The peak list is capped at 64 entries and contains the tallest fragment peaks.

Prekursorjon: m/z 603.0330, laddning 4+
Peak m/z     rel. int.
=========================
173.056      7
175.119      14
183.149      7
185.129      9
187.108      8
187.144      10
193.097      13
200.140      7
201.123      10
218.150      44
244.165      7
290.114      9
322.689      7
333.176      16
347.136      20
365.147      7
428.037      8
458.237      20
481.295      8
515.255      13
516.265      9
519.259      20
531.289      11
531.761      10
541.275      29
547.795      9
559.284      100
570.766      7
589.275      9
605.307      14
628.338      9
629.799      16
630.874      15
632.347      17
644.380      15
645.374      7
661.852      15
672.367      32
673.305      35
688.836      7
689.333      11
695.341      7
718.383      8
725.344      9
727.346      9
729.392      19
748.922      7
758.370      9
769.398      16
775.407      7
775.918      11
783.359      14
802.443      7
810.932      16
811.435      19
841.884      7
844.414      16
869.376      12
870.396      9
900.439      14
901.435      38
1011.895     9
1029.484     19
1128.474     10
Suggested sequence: TRAETIGDGYSTQEMHLWDAK 0.99
Elemental formula: C103H157N29O36S
Monoisotopic mass: 2408.1067 Da
Error: -1.6 ppm
Explained intensity: 57%
Backbone bonds with an ion: 15 of 20
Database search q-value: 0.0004
From protein: Acyl-CoA thioesterase II (CCNA_02557, A0A0H3CCF3)
Protein's organism: Caulobacter vibrioides
Precursor neutral mass: 2408.103 Da
Residues whose order the peaks leave open: T1-E4, T12-Q13, A20-K21
Fragment matches:
- 559.284: b5
- 218.150: y2
- 901.435: b9
- 673.305: y11^2
- 672.367: b6
- 541.275: b5-H2O
- 458.237: b4
- 519.259: y4
- 1029.484: y8
- 729.392: b7
- 632.347: y5
- 769.398: y6
- 629.799: y10^2
- 333.176: y3
- 844.414: b8
- 783.359: y13^2
- 900.439: y7
- 515.255: y8^2
- 869.376: y15^2
- 531.289: a5
- 201.123: y2-NH3
- 173.056: internal GD
- 570.766: y9-NH3^2
- 200.140: y2-H2O

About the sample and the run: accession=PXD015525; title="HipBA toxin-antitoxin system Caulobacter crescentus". Source organism: Caulobacter vibrioides NA1000. The study examines three hipBA toxin-antitoxin modules in Caulobacter crescentus and their role in antibiotic persistence and phosphorylation of aminoacyl-tRNA synthetases. These runs are an initial phosphoproteome of unstressed wild-type NA1000 in exponential growth, analysed as strong cation exchange fractions enriched for phosphopeptides. Experimental condition: strain: NA1000; material: cells; genotype: wild type; time: exponential phase; medium: PYE; extract: SCX fraction, IMAC phosphopeptide enrichment. Digestion was done with trypsin. Mass spectrometer Q Exactive, fragmentation HCD.